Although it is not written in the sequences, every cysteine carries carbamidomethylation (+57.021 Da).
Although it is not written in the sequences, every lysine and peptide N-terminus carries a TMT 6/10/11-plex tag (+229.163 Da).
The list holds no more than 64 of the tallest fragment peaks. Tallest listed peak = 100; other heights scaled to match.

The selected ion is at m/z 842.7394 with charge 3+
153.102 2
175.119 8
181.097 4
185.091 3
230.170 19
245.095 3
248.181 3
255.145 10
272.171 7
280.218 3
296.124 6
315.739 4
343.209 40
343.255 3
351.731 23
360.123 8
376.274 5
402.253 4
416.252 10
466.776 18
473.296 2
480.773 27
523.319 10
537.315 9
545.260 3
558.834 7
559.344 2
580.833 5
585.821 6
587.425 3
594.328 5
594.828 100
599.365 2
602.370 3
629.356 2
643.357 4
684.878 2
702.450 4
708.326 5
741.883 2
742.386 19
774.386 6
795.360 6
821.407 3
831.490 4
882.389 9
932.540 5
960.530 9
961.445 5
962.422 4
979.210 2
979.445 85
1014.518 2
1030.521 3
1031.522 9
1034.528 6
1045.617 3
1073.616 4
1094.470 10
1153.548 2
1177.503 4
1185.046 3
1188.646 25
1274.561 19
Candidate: KDEELDPM[Oxidation]DPSSYSDAPR
P(correct): 99%
Mods: oxidation on M8; Elemental formula: C101[13C]8H170N24[15N]2O40S; Precursor mass error: -1.3 ppm; Backbone bonds with an ion: 16 of 17; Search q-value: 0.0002; Stretches of unproven order: S14-D15
Peaks accounted for: 175.119 [y1] | 272.171 [y2] | 343.209 [y3] | 545.260 [y5] | 708.326 [y6] | 795.360 [y7] | 882.389 [y8] | 979.445 [y9] | 1094.470 [y10] | 587.425 [b1] | 702.450 [b2] | 351.731 [b2++] | 831.490 [b3] | 416.252 [b3++] | 960.530 [b4] | 480.773 [b4++] | 1073.616 [b5] | 537.315 [b5++] | 1188.646 [b6] | 594.828 [b6++] | 643.357 [b7++] | 774.386 [b9++] | 255.145 [y2-NH3] | 961.445 [y9-H2O] | 962.422 [y9-NH3] | 1177.503 [y11-CH4SO] | 1274.561 [y12-CH4SO] | 585.821 [b6-H2O++] | 932.540 [a4] | 821.407 [p-CH4SO+++] | 185.091 [int(PS)] | 245.095 [int(PM[Oxidation])] | 360.123 [int(DPM[Oxidation])] | 230.170 [cleaved tag]

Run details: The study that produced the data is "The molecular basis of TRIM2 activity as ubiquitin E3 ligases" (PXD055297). The study covers Homo sapiens and Mus musculus. Recorded for this sample: method: TMT isobaric labelling, high pH reversed-phase fractionation, nanoLC-MS/MS DDA; fraction: fraction 7. The peptides result from digestion with trypsin. Ions fragmented via HCD.